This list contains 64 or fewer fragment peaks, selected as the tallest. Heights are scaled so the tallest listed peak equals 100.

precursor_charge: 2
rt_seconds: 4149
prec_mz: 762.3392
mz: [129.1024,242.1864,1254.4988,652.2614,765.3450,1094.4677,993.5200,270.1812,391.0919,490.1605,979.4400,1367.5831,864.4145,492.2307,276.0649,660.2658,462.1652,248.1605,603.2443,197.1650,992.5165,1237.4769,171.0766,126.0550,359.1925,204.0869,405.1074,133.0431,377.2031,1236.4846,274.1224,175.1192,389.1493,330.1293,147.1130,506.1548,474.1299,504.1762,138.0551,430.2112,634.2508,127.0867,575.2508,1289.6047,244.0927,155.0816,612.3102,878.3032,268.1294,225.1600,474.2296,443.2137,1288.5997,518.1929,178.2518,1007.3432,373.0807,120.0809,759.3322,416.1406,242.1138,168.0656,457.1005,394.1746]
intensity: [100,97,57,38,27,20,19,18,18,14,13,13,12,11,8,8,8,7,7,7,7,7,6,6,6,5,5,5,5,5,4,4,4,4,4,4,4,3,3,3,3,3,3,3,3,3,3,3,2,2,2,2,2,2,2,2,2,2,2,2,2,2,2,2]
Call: (cam)-VLC(cam)DDVIC(cam)DETK (75%); alternatively something unlisted (25%)
Peak annotations: 129.1024 (a1), 242.1864 (a2), 1254.4988 (y10), 652.2614 (y5), 765.3450 (y6), 1094.4677 (y9), 270.1812 (b2), 391.0919 (C(cam)DD internal), 490.1605 (C(cam)DDV internal), 979.4400 (y8), 1367.5831 (y11), 864.4145 (y7), 492.2307 (y4), 276.0649 (C(cam)D internal), 660.2658 (b5), 248.1605 (y2), 1237.4769 (y10-NH3), 359.1925 (y3-H2O), 405.1074 (C(cam)DE internal), 133.0431 (Imm-C(cam)), 377.2031 (y3), 1236.4846 (y10-H2O), 274.1224 (LC(cam) internal), 389.1493 (LC(cam)D internal), 330.1293 (DDV internal), 147.1130 (y1), 506.1548 (C(cam)DET internal), 504.1762 (LC(cam)DD internal), 430.2112 (b3), 634.2508 (y5-H2O), 443.2137 (DDVI internal), 518.1929 (IC(cam)DE internal), 759.3322 (b6)

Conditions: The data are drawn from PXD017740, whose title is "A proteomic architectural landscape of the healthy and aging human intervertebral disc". Taxon: Homo sapiens. Experimental condition: material: intervertebral disc; extract: 4M guanidine hydrochloride extract, tryptic peptides; fraction: high pH reversed-phase fraction 2. Enzymatic digestion was performed using trypsin. Fragment spectra were generated by HCD and measured on Orbitrap Fusion Lumos.